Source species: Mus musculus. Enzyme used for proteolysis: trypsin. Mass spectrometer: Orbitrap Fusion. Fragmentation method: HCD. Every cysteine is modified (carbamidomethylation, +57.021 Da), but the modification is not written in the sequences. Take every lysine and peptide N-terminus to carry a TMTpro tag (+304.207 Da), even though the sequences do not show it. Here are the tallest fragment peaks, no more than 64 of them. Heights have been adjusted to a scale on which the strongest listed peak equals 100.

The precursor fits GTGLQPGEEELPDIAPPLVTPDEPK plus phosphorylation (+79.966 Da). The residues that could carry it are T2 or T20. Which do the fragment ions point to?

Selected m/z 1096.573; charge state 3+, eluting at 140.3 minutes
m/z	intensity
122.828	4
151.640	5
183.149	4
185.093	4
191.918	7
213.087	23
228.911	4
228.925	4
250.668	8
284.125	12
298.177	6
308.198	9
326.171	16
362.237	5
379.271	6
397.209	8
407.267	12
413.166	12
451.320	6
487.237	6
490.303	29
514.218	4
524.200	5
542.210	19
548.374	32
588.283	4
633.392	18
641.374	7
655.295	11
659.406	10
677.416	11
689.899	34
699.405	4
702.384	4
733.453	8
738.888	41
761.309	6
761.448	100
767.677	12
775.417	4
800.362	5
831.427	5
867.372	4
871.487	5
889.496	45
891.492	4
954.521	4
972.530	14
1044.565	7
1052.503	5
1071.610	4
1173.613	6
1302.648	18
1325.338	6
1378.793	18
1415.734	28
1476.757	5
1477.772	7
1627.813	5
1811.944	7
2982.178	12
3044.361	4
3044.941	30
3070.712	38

What is seen for y10 2+ at 738.888, b5 at 761.448 and b11 at 1415.734 fits T20 and does not fit T2. So it is T20: GTGLQPGEEELPDIAPPLVT(+79.97)PDEPK.

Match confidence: firm
Assigned peaks: 185.09 internal PD-CO; 213.09 internal PD; 284.13 internal PGE; 308.20 internal PPL; 326.17 internal LPD; 362.24 b1; 397.21 internal PDIA; 407.27 internal PPLV; 413.17 internal PGEE; 451.32 y1; 542.21 internal PGEEE; 548.37 y2; 588.28 internal PPLVT(+79.97); 633.39 b4; 641.37 y9-H3PO4 2+; 655.30 internal PGEEEL; 659.41 y3-H2O; 677.42 y3; 689.90 y10-H3PO4 2+; 733.45 a5; 738.89 y10 2+; 761.45 b5; 775.42 y4-NH3; 871.49 y5-H2O; 889.50 y5; 972.53 y6-H3PO4; 1044.57 b8; 1052.50 y6-H2O; 1071.61 y7-H3PO4; 1173.61 b9; 1302.65 b10; 1378.79 y10-H3PO4; 1415.73 b11; 1476.76 y10; 1477.77 y10 13C; 1627.81 b13; 1811.94 b15